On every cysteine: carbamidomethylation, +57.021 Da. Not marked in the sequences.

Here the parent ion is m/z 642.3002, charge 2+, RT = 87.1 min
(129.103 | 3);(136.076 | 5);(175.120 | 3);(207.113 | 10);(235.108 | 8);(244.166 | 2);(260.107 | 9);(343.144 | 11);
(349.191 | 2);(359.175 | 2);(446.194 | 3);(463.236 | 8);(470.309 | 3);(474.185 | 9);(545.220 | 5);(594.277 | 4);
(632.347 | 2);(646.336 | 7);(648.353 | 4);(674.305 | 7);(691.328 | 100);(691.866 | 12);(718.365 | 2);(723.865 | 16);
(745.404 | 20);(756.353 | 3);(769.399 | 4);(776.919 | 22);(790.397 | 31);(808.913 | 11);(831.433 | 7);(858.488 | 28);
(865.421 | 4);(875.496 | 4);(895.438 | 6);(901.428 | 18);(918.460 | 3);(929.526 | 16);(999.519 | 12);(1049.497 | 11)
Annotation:
y3 +MAK	349.191
y4 +N	463.236
y5 +M	594.277
y6 +P	691.328
y7 +V	790.397
y8 +Q	918.460
y9 +M	1049.497
b2 +AY	235.108
y1-H2O	129.103
y6-NH3	674.305
y8-NH3	901.428
a2	207.113
internal MQ	260.107
internal PMN	343.144
internal MQV	359.175
internal PMNM	474.185
internal PMNMA	545.220
imm. Y	136.076
Interpretation: AYMQVPMNMAK - near certain, 99%
Modifications: none; Calculated monoisotopic mass: 1282.5872 Da; Explained intensity: 56%; Backbone bonds with an ion: 7 of 10; Precursor neutral mass: 1282.586 Da; Order not shown by the fragments: A1-Y2, M9-K11

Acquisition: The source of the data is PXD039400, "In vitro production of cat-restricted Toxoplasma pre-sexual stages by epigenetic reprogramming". Species listed for the study: Homo sapiens and Toxoplasma gondii RH. Sample details: strain: RH AP2XII-1 mAID / AP2XI-2 mAID; material: infected human foreskin fibroblast cells; genotype: AP2XII-1 and AP2XI-2 conditional double knockdown (auxin-inducible degron); treatment: indole-3-acetic acid (AP2 depletion); time: 48 h; medium: DMEM with 10% fetal bovine serum. Digestion: trypsin. Analysis was carried out on Q Exactive HF.